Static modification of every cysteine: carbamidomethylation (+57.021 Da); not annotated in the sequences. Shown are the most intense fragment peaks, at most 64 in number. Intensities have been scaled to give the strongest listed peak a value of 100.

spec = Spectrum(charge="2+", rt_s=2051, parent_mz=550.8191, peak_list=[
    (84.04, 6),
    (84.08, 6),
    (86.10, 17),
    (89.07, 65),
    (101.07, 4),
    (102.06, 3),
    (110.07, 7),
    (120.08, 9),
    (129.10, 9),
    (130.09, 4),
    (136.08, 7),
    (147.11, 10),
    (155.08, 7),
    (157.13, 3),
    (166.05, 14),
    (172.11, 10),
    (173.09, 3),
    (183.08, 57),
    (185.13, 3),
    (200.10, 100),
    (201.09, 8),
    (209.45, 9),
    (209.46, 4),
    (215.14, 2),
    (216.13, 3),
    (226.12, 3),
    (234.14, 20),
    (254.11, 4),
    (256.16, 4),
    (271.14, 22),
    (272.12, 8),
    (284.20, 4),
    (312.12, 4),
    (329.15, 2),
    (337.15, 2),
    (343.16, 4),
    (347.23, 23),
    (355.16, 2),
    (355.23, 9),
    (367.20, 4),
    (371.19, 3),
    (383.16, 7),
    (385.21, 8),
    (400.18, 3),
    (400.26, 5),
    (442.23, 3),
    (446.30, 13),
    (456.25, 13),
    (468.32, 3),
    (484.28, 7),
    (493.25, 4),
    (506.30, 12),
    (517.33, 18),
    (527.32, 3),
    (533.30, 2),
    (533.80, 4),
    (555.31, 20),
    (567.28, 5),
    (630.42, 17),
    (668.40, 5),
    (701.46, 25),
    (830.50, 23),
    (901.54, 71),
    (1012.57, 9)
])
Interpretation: AQAEALAVISK
Estimated confidence: 0.99
PTMs: none
Theoretical neutral mass: 1099.6237 Da
Matched intensity: 72%
Species: Cupriavidus necator
Neutral mass: 1099.624 Da
Order not shown by the fragments: A1-Q2
Assigned peaks: 84.04 [imm E-H2O] | 84.08 [imm K-NH3] | 86.10 [imm L/I] | 101.07 [imm Q] | 102.06 [imm E] | 129.10 [y1-H2O] | 130.09 [y1-NH3] | 147.11 [y1] | 157.13 [int AL-CO] | 172.11 [a2] | 173.09 [int AE-CO] | 183.08 [b2-NH3] | 185.13 [int AL] | 200.10 [b2] | 201.09 [int AE] | 216.13 [y2-H2O] | 234.14 [y2] | 254.11 [b3-NH3] | 256.16 [int ALA] | 271.14 [b3] | 272.12 [int AEA] | 284.20 [int LAV] | 329.15 [int QAE] | 347.23 [y3] | 355.23 [int ALAV] | 383.16 [b4-NH3] | 385.21 [int AEAL] | 400.18 [b4] | 446.30 [y4] | 506.30 [y10-H2O++] | 517.33 [y5] | 567.28 [b6-NH3] | 630.42 [y6] | 701.46 [y7] | 830.50 [y8] | 901.54 [y9] | 1012.57 [y10-NH3]

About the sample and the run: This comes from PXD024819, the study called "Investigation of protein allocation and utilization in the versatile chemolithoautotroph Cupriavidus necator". The origin of the sample is Cupriavidus necator H16. The study asks how the chemolithoautotroph Cupriavidus necator H16 allocates its proteome across growth conditions. Cells were grown in chemostats limited by fructose, formate, succinate or ammonium, with the dilution (growth) rate raised stepwise from 0.05 to 0.25 per hour. Steady-state proteomes were quantified label-free and used to constrain a resource balance analysis model. The proteins had been digested by trypsin. Note that the data were acquired on Q Exactive HF with HCD fragmentation.